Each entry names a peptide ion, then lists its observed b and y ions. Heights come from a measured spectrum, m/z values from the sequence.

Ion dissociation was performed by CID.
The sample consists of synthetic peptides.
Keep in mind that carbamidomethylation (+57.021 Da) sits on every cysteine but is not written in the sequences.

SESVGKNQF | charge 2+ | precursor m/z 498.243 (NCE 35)
166.086 / 12 "y1", 217.082 / 47 "b2", 268.645 / 1 "y4++", 294.145 / 3 "y2", 294.653 / 3 "b6++", 297.156 / 1 "y5++"
304.114 / 15 "b3", 346.690 / 1 "y6++", 351.674 / 1 "b7++", 390.206 / 13 "y7++", 403.182 / 13 "b4", 408.188 / 9 "y3"
415.704 / 32 "b8++", 454.727 / 1 "y8++", 460.204 / 4 "b5", 536.283 / 8 "y4", 588.299 / 8 "b6", 593.304 / 100 "y5"
692.373 / 25 "y6", 702.342 / 8 "b7", 779.405 / 78 "y7", 830.400 / 33 "b8", 908.447 / 1 "y8"

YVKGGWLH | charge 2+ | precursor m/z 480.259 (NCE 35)
156.077 / 27 "y1", 253.142 / 1 "b5++", 256.634 / 1 "y4++", 263.139 / 18 "b2", 269.161 / 6 "y2", 285.145 / 9 "y5++"
349.193 / 86 "y6++", 391.234 / 4 "b3", 398.727 / 11 "y7++", 402.724 / 1 "b7++", 448.255 / 5 "b4", 455.240 / 2 "y3"
505.277 / 2 "b5", 512.262 / 7 "y4", 569.283 / 72 "y5", 691.356 / 6 "b6", 697.378 / 100 "y6", 796.446 / 4 "y7"
804.440 / 54 "b7"

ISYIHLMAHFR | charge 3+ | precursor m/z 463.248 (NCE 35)
175.119 / 4 "y1", 201.123 / 9 "b2", 230.127 / 1 "y3++", 265.645 / 1 "y4++", 322.187 / 2 "y2", 331.166 / 2 "y5++"
364.187 / 4 "b3", 364.211 / 4 "b6++", 387.708 / 8 "y6++", 459.246 / 1 "y3", 477.271 / 1 "b4", 512.779 / 13 "y8++"
530.283 / 4 "y4", 533.779 / 1 "b9++", 594.311 / 82 "y9++", 607.313 / 2 "b10++", 614.330 / 2 "b5", 637.827 / 100 "y10++"
661.324 / 3 "y5", 727.414 / 1 "b6", 774.408 / 1 "y6", 858.454 / 1 "b7", 911.467 / 1 "y7", 929.491 / 1 "b8"

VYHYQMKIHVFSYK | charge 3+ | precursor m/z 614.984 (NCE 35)
199.108 / 3 "y3++", 263.139 / 5 "b2", 272.642 / 3 "y4++", 282.134 / 1 "b4++", 310.176 / 3 "y2", 322.176 / 1 "y5++"
346.164 / 1 "b5++", 390.706 / 11 "y6++", 397.208 / 5 "y3", 400.198 / 19 "b3", 447.248 / 11 "y7++", 511.295 / 7 "y8++"
532.273 / 11 "b8++", 544.277 / 15 "y4", 563.261 / 5 "b4", 576.815 / 8 "y9++", 600.803 / 16 "b9++", 640.845 / 9 "y10++"
643.345 / 11 "y5", 650.337 / 7 "b10++", 691.320 / 5 "b5", 722.376 / 80 "y11++", 767.387 / 8 "b12++", 780.404 / 16 "y6"
790.906 / 100 "y12++", 822.360 / 13 "b6", 848.919 / 30 "b13++", 872.437 / 12 "y13++", 893.488 / 8 "y7", 950.455 / 5 "b7"
1021.583 / 1 "y8", 1063.539 / 2 "b8", 1152.623 / 1 "y9", 1280.682 / 1 "y10", 1299.667 / 1 "b10", 1443.745 / 1 "y11"

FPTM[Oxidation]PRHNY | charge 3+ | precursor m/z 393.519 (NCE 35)
182.081 / 2 "y1", 217.095 / 5 "y3++", 245.128 / 3 "b2", 295.146 / 1 "y4++", 296.124 / 3 "y2", 343.672 / 1 "y5++"
346.176 / 1 "b3", 373.686 / 1 "b6++", 417.190 / 1 "y6++", 433.183 / 1 "y3", 442.216 / 7 "b7++", 467.714 / 25 "y7++"
493.212 / 1 "b4", 499.237 / 3 "b8++", 516.240 / 100 "y8++", 589.284 / 1 "y4", 590.264 / 1 "b5", 686.337 / 2 "y5"
746.365 / 1 "b6", 833.372 / 1 "y6", 934.420 / 1 "y7"

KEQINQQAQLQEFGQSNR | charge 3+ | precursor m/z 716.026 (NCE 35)
250.147 / 1 "b4++", 258.145 / 3 "b2", 289.162 / 12 "y2", 354.675 / 4 "y6++", 371.198 / 10 "b6++", 376.194 / 39 "y3"
386.203 / 3 "b3", 419.196 / 1 "y7++", 435.227 / 7 "b7++", 470.746 / 15 "b8++", 483.225 / 12 "y8++", 499.287 / 26 "b4"
504.252 / 30 "y4", 534.775 / 22 "b9++", 539.767 / 25 "y9++", 561.274 / 100 "y5", 591.317 / 56 "b10++", 603.797 / 13 "y10++"
613.330 / 9 "b5", 639.315 / 10 "y11++", 655.347 / 84 "b11++", 703.345 / 20 "y12++", 708.342 / 79 "y6", 719.868 / 6 "b12++"
741.389 / 17 "b6", 767.374 / 7 "y13++", 793.402 / 93 "b13++", 821.913 / 30 "b14++", 824.395 / 24 "y14++", 837.385 / 89 "y7"
869.448 / 18 "b7", 880.937 / 7 "y15++", 885.942 / 65 "b15++", 929.458 / 28 "b16++", 940.485 / 36 "b8", 965.444 / 68 "y8"
986.480 / 19 "b17++", 1068.543 / 32 "b9", 1078.528 / 28 "y9", 1181.627 / 20 "b10", 1206.586 / 9 "y10", 1277.623 / 4 "y11"
1309.686 / 4 "b11", 1438.729 / 2 "b12", 1642.818 / 1 "b14"